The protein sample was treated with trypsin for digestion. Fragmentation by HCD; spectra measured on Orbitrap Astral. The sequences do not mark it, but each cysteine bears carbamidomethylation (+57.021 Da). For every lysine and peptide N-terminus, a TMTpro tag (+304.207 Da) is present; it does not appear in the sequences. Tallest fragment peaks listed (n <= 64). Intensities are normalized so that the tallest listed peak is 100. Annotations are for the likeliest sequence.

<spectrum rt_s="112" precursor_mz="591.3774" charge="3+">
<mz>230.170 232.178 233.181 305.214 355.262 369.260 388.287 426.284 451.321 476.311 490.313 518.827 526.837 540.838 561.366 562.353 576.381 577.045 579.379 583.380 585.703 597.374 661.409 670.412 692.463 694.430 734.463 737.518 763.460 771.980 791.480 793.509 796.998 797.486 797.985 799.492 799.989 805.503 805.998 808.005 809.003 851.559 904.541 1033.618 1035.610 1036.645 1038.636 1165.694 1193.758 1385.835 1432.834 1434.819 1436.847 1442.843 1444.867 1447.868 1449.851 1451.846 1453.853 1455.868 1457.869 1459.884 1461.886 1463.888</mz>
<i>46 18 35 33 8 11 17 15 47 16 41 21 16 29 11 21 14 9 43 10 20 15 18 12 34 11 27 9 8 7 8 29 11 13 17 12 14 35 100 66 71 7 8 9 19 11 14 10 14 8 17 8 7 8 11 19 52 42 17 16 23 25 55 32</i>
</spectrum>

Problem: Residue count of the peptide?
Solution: It contains 7 residues.

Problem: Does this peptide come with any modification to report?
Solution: No, none.

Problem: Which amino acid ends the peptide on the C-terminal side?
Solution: Lysine (K).

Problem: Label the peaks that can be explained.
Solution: 451.321 y1+ +K | 579.379 y2+ +Q | 692.463 y3+ +L | 793.509 y4+ +T | 1035.610 y6+ +NQ | 737.518 b1+ +K | 369.260 b1++ | 851.559 b2+ +N | 426.284 b2++ | 490.313 b3++ +Q | 540.838 b4++ +T | 1193.758 b5+ +L | 597.374 b5++ | 661.409 b6++ +Q | 561.366 y2-H2O+ | 562.353 y2-NH3+ | 904.541 y5-NH3+ | 585.703 precursor-NH3+++ | 305.214 whole tag

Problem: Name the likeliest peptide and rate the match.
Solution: KNQTLQK, 99%

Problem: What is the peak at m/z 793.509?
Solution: m/z 793.509 = y4+; the last 4 residues (TLQK), charge 1+.

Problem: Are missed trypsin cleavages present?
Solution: The chain stayed uncut after K1, which makes 1.

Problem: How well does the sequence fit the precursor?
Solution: The m/z calculates to 591.3785, so the error is -1.9 ppm.

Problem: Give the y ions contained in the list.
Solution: y1, y2, y3, y4 and y6.